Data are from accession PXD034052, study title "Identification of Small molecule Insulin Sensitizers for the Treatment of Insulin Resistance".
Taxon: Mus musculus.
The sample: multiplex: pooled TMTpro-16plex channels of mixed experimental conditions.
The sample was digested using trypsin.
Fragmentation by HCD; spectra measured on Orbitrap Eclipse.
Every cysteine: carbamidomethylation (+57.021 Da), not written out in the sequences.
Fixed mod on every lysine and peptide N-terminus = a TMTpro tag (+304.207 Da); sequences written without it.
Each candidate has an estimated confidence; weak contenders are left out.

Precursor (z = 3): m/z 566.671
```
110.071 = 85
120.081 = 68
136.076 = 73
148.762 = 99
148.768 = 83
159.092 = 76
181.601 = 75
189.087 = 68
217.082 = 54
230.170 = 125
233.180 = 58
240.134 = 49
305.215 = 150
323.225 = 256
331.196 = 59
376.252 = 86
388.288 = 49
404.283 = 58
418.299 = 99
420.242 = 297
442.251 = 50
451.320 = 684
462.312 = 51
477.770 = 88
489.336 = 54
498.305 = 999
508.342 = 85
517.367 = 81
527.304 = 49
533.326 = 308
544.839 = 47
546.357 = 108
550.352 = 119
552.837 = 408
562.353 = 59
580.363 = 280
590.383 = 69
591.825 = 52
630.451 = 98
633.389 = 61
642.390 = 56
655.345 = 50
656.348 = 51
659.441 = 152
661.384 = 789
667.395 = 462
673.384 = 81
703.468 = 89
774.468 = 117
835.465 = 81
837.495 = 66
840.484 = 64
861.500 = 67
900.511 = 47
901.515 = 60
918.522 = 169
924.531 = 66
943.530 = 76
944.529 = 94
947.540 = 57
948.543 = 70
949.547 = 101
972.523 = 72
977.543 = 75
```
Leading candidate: DLQISGLSEK, probability 99%
Modifications: only the fixed ones
Formula: C62[13C]14H130N14[15N]4O24
Intensity explained: 41%
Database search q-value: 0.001
Protein match: Zinc finger transcription factor Trps1 (Trps1, Q925H1)
Protein's organism: Mus musculus
Ions assigned:
* 305.215 = cleaved tag
* 420.242 = b1
* 451.320 = y1
* 533.326 = b2
* 562.353 = y2-H2O
* 580.363 = y2
* 633.389 = a3
* 661.384 = b3
* 667.395 = y3
* 774.468 = b4
* 837.495 = y5
* 861.500 = b5
* 900.511 = b6-H2O
* 918.522 = b6
* 924.531 = y6